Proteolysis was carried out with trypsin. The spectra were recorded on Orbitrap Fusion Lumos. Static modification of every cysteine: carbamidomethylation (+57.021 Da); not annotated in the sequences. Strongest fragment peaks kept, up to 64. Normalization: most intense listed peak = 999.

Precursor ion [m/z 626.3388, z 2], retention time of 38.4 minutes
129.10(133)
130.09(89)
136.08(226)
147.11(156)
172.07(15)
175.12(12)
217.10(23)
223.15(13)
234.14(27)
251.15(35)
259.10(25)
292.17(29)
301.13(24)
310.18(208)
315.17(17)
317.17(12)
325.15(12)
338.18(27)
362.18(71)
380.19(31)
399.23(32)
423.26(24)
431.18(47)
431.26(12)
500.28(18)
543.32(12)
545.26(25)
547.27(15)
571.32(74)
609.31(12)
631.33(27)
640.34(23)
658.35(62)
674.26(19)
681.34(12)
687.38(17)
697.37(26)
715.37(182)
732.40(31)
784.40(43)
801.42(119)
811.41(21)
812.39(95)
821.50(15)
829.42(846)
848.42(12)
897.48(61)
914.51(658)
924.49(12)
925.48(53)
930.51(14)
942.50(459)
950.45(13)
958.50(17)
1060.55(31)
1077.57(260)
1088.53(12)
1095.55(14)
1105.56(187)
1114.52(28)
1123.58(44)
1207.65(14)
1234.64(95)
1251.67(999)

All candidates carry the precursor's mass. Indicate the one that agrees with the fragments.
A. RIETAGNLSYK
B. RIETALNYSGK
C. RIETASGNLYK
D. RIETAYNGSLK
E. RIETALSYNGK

RIETASGNLYK (C).

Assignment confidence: 99%
Fragment annotation: 129.10: y1-H2O; 130.09: y1-NH3; 136.08: imm Y; 147.11: y1; 172.07: internal GN; 259.10: internal SGN; 292.17: y2-H2O; 310.18: y2; 399.23: b3; 423.26: y3; 500.28: b4; 543.32: a5; 571.32: b5; 640.34: b6-H2O; 658.35: b6; 687.38: a7; 697.37: b7-H2O; 715.37: b7; 801.42: a8; 811.41: b8-H2O; 812.39: b8-NH3; 829.42: b8; 914.51: a9; 924.49: b9-H2O; 925.48: b9-NH3; 942.50: b9; 1077.57: a10; 1088.53: b10-NH3; 1105.56: b10; 1251.67: precursor